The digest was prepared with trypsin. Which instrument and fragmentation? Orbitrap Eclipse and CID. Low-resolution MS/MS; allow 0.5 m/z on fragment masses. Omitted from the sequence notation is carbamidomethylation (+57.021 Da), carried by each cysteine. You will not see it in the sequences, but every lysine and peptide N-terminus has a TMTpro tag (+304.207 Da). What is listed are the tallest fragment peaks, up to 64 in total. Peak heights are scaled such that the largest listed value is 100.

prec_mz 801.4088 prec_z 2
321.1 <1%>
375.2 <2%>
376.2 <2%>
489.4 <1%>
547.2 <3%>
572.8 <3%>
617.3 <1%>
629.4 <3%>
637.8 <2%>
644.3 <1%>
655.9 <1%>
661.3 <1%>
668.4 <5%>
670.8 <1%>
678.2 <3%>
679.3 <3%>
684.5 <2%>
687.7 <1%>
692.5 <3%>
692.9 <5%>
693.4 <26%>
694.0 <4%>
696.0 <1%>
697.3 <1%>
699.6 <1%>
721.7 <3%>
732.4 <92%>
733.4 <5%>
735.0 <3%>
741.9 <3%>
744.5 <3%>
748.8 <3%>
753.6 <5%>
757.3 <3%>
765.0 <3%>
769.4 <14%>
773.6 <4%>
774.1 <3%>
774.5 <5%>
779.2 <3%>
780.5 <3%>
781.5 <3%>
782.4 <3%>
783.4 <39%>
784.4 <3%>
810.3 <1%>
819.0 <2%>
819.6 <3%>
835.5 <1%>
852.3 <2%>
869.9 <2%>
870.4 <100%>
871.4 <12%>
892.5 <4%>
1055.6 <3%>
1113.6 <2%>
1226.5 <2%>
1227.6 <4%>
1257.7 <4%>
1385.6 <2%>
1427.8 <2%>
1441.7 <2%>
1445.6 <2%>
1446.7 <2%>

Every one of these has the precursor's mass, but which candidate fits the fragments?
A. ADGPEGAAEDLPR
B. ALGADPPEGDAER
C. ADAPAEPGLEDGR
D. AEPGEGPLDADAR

Answer: B
Matched b and y ions per candidate: 5 for A, 13 for B, 3 for C and 6 for D.

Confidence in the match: 99%
Ion assignments:
mz,ion
375.2,y3
376.2,b1
547.2,y5
732.4,b5
733.4,b5 isotope
870.4,y8
871.4,y8 isotope
1055.6,b8
1226.5,y12
1227.6,b10
1427.8,b12